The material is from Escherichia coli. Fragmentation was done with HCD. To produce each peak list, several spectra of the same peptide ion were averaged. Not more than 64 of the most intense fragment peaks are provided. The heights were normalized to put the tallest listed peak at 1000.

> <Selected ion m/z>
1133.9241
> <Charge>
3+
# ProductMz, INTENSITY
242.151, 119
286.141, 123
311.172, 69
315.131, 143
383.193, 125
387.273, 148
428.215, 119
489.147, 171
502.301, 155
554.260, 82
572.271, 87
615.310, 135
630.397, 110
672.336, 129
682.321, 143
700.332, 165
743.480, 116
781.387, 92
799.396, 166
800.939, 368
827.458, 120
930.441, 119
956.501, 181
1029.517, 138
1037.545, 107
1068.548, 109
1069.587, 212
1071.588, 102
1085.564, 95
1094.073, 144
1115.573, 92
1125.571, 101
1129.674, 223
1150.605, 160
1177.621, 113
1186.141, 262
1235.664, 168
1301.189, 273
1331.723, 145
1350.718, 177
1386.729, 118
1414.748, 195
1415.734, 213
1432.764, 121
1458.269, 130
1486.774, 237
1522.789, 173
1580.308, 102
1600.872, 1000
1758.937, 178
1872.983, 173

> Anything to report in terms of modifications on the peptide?
None.

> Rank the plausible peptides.
  AGLDAGSGAVMVALNSLNGTPATSDSWLLKDVLR [0.99]

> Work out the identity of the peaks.
242.151 b_3+ | 286.141 internal GLD | 387.273 y_3+ | 428.215 b_5+ | 502.301 y_4+ | 554.260 b_7-H2O+ | 572.271 b_7+ | 630.397 y_5+ | 672.336 a_9+ | 682.321 b_9-H2O+ | 700.332 b_9+ | 743.480 y_6+ | 781.387 b_10-H2O+ | 799.396 b_10+ | 800.939 y_14++ | 930.441 b_11+ | 1029.517 b_12+ | 1085.564 y_20-NH3++ | 1094.073 y_20++ | 1129.674 y_9+ | 1150.605 y_21++ | 1177.621 y_22-NH3++ | 1186.141 y_22++ | 1235.664 y_23++ | 1301.189 y_24++ | 1331.723 y_11+ | 1350.718 y_25++ | 1415.734 y_12-NH3+ | 1432.764 y_12+ | 1458.269 y_28++ | 1486.774 y_29++ | 1600.872 y_14+ | 1758.937 y_16+ | 1872.983 y_17+

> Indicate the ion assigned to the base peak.
The peak at m/z 1600.872 comes from y_14+, that is, the last 14 residues (PATSDSWLLKDVLR), charge 1+.

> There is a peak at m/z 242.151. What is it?
Identity of m/z 242.151: b_3+ - the first 3 residues (AGL), charge 1+.

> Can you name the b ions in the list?
b3, b5, b7, b9, b10, b11 and b12.